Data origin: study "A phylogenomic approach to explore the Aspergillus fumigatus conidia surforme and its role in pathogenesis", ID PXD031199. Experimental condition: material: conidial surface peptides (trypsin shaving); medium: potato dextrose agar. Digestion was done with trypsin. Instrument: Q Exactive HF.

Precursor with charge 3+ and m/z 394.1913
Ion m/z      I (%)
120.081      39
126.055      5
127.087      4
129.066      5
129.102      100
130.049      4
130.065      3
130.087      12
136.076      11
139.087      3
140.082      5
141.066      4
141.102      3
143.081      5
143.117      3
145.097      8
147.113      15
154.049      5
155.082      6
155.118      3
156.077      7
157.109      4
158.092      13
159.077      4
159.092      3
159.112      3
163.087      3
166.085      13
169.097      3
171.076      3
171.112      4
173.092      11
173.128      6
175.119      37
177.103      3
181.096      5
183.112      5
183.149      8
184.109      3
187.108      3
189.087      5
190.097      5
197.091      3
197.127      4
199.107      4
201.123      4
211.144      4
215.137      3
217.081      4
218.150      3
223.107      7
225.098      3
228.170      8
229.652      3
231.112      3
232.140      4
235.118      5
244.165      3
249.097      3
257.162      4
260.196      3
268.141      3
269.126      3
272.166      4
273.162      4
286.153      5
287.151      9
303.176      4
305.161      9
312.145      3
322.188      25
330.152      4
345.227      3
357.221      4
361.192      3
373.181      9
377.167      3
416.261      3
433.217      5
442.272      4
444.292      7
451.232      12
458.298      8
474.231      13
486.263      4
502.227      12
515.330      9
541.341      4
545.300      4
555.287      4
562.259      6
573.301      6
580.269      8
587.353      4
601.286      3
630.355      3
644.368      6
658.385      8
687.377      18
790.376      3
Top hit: SEREVEEFR
Confidence: very strong, 99%
Modified residues: none | Elemental formula: C49H77N15O19 | Theoretical neutral mass: 1179.5520 Da | Precursor mass error: +0.0 ppm | Explained intensity: 30% | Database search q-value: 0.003 | Precursor neutral mass: 1179.552 Da | Order not shown by the fragments: S1-E2
Assignments: 175.119 = y1, 322.188 = y2, 451.232 = y3, 580.269 = y4, 217.081 = b2, 373.181 = b3, 502.227 = b4, 601.286 = b5, 157.109 = y1-H2O, 158.092 = y1-NH3, 305.161 = y2-NH3, 433.217 = y3-H2O, 562.259 = y4-H2O, 790.376 = y6-H2O, 474.231 = y7-NH3 2+, 189.087 = a2, 573.301 = a5, 120.081 = F immonium